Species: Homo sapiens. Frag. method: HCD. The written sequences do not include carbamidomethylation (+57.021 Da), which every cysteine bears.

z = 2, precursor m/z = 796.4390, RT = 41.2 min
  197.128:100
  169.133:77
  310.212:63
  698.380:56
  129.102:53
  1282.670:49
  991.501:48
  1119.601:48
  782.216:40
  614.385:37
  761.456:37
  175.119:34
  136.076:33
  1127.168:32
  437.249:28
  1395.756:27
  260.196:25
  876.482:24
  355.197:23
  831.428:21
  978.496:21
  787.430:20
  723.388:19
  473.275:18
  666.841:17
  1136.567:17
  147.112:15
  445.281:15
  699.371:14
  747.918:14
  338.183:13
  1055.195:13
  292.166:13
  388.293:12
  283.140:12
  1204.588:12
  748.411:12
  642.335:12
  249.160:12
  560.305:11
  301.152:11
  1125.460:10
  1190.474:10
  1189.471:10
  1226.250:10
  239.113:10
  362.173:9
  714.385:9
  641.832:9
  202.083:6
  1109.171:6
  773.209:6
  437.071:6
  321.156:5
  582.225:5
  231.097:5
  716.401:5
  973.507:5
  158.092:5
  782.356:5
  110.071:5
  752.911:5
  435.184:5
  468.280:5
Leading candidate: PVLYKDDFPEKLK (confidence 99%)
Modifications: none
Monoisotopic mass: 1590.8657 Da
Matched intensity: 74%
Backbone bonds with an ion: 11 of 12
Organism: Homo sapiens
Precursor neutral mass: 1590.863 Da
Assignments:
* 129.102 = y1-H2O
* 136.076 = imm Y
* 147.112 = y1
* 169.133 = a2
* 197.128 = b2
* 260.196 = y2
* 292.166 = internal YK
* 310.212 = b3
* 355.197 = internal PEK
* 388.293 = y3
* 445.281 = a4
* 468.280 = internal PEKL
* 473.275 = b4
* 560.305 = y9++
* 614.385 = y5
* 641.832 = y10++
* 642.335 = y10++ isotope
* 666.841 = b11++
* 698.380 = y11++
* 699.371 = b6-NH3
* 714.385 = b12-H2O++
* 716.401 = b6
* 723.388 = b12++
* 747.918 = y12++
* 761.456 = y6
* 787.430 = parent-H2O++
* 831.428 = b7
* 876.482 = y7
* 973.507 = y8-H2O
* 978.496 = b8
* 991.501 = y8
* 1119.601 = y9
* 1204.588 = b10
* 1282.670 = y10
* 1395.756 = y11